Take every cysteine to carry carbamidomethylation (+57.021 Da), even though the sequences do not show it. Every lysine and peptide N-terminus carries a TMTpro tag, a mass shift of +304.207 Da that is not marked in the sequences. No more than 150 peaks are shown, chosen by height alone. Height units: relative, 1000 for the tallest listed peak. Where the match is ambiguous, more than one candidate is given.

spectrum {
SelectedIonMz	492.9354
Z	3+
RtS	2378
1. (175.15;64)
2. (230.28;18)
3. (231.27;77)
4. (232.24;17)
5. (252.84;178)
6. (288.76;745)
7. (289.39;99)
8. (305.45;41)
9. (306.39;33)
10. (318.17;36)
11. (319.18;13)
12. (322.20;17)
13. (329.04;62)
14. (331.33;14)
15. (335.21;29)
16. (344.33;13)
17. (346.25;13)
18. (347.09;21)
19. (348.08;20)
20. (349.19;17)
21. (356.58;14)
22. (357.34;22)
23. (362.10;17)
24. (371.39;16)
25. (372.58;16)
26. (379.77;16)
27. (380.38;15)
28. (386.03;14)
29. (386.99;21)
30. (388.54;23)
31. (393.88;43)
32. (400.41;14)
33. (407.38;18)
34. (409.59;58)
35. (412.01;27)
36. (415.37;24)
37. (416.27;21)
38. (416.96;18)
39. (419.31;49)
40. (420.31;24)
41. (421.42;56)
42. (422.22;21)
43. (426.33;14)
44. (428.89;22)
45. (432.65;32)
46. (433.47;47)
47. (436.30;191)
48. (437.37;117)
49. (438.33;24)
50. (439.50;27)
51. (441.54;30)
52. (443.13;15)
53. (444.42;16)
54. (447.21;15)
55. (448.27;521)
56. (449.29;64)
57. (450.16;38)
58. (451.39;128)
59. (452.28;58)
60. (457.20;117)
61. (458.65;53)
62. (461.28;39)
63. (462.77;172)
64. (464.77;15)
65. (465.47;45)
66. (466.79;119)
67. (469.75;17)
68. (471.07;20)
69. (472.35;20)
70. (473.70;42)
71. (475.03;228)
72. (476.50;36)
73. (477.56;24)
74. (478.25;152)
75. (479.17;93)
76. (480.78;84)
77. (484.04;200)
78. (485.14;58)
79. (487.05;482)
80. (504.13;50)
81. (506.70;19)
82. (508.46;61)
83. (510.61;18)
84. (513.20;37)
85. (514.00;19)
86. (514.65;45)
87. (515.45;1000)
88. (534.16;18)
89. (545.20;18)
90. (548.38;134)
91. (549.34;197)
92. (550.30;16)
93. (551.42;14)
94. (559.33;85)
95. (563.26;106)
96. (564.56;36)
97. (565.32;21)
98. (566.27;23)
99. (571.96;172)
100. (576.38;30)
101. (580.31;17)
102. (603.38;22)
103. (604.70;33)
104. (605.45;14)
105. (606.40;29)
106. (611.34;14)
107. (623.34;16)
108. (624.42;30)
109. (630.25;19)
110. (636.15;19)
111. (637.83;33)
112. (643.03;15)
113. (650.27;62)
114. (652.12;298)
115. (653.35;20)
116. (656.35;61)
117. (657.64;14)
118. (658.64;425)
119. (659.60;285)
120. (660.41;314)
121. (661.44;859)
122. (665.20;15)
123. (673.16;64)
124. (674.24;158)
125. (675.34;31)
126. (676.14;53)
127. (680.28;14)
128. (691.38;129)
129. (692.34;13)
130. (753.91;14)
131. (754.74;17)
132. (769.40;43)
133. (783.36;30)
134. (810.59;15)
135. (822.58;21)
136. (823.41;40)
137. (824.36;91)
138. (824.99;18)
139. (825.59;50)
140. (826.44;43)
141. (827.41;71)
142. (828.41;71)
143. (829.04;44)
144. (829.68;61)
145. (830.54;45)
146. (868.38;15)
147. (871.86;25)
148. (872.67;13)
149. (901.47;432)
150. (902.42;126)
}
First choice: RDPLQDICR
How sure: very high
Mods: only the fixed ones | Monoisotopic mass: 1475.7839 Da | Precursor mass error: +0.3 ppm | Share of listed intensity explained: 39% | Cleavages seen: 7 of 8 | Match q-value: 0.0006 | Order taken from the database: P3-L4
Peak identities:
ion	m/z
y(1)	175.15
y(2)	335.21
y(3)	448.27
y(4)	563.26
y(5)	691.38
y(7)	901.47
y(7)^2+	451.39
b(1)	461.28
b(2)	576.38
b(2)^2+	288.76
b(6)^2+	515.45
b(7)^2+	571.96
b(8)^2+	652.12
b(2)-NH3	559.33
a(2)	548.38
parent-H2O^3+	487.05
y(3) iso1	449.29
y(5) iso1	692.34
y(7) iso1	902.42

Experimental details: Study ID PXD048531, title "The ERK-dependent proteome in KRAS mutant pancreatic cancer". The sample derives from Homo sapiens. Digestion protease: trypsin. Fragment spectra were generated by CID and measured on Orbitrap Fusion Lumos. The fragment scans are low resolution (about ±0.5 m/z).